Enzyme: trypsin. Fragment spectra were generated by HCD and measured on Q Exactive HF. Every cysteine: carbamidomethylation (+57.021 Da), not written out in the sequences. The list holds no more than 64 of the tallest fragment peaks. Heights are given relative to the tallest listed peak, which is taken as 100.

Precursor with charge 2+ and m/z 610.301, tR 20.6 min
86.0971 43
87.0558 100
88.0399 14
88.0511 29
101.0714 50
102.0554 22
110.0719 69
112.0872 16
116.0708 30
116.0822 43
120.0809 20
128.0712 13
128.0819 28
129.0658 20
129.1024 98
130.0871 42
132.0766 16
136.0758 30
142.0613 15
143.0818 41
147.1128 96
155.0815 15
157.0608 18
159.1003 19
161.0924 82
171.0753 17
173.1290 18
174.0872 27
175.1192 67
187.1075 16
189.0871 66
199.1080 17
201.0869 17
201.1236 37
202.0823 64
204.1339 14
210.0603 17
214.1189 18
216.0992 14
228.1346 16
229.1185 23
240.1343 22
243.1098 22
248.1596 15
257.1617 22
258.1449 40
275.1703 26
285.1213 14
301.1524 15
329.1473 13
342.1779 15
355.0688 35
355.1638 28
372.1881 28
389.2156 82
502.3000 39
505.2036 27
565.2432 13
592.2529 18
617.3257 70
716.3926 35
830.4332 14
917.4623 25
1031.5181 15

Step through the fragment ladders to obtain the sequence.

A precursor at m/z 610.301 with charge 2+ means a neutral mass of 1218.587 Da.

y series, read from the C-terminus, starting from water plus a proton (19.018):
y1 147.1128: +128.0950 = K
y2 275.1703: +128.0575 = Q
y3 389.2156: +114.0453 = N
y4 502.3000: +113.0844 = L/I
y5 617.3257: +115.0257 = D
y6 716.3926: +99.0669 = V
y7 830.4332: +114.0406 = N
y8 917.4623: +87.0291 = S
y9 1031.5181: +114.0558 = N
Between the last y ion and the whole peptide (MH+): 188.08 = a gap, perhaps G + M, or S + T

What the steps support is {188.08}NSNVDLNQK; they leave the rest open. L = Leu or Ile.

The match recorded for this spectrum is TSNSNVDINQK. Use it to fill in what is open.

TS accounts for the 188.08 gap (calc. 188.080).
Calculated mass 1218.584 Da; observed 1218.587 Da.

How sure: 99%
Ion assignments:
| m/z | ion |
|---|---|
| 86.0971 | L/I immonium |
| 87.0558 | N immonium |
| 88.0399 | D immonium |
| 101.0714 | Q immonium |
| 129.1024 | y1-H2O |
| 130.0871 | y1-NH3 |
| 147.1128 | y1 |
| 161.0924 | a2 |
| 171.0753 | b2-H2O |
| 189.0871 | b2 |
| 257.1617 | y2-H2O |
| 258.1449 | y2-NH3 |
| 275.1703 | y2 |
| 285.1213 | b3-H2O |
| 301.1524 | int. SNV |
| 329.1473 | int. NVD |
| 372.1881 | y3-NH3 |
| 389.2156 | y3 |
| 502.3000 | y4 |
| 617.3257 | y5 |
| 716.3926 | y6 |
| 830.4332 | y7 |
| 917.4623 | y8 |
| 1031.5181 | y9 |